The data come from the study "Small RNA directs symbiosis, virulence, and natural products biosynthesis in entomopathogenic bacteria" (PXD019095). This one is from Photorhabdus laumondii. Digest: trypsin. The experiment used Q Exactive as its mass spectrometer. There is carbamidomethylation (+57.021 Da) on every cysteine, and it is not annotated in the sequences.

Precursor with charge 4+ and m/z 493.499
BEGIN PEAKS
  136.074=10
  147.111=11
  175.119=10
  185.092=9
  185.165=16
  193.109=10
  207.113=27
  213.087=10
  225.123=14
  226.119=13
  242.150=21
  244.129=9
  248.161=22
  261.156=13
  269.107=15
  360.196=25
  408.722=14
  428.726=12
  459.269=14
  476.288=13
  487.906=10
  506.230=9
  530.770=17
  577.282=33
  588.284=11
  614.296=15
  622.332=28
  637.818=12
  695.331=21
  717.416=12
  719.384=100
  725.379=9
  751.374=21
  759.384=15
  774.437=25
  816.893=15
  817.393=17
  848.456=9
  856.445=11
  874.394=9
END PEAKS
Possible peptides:
1) IQPDKDVDGFHPYNIGR (0.99)
PTMs: none
Elemental formula: C88H131N25O27
Calculated monoisotopic mass: 1969.9646 Da
Cleavages seen: 12 of 16
From protein: Bifunctional protein FolD (folD, Q7MZH1)
Position in protein: 114-130
Organism: Photorhabdus laumondii
Residues the ladder does not order: I1-Q2, G9-F10, N14-G16
Peak labels: y1 = 175.12; y4 = 459.27; y5 = 622.33; y6 = 719.38; y6++ = 360.20; y7 = 856.45; y7++ = 428.73; y9++ = 530.77; y10++ = 588.28; y11++ = 637.82; y12++ = 695.33; y13++ = 759.38; y14++ = 816.89; y15+++ = 577.28; b2 = 242.15; b2-NH3 = 225.12; int. PD-CO = 185.09; int. PD = 213.09; int. QP = 226.12; int. DK = 244.13; Y immonium = 136.07; y14++ M+1 = 817.39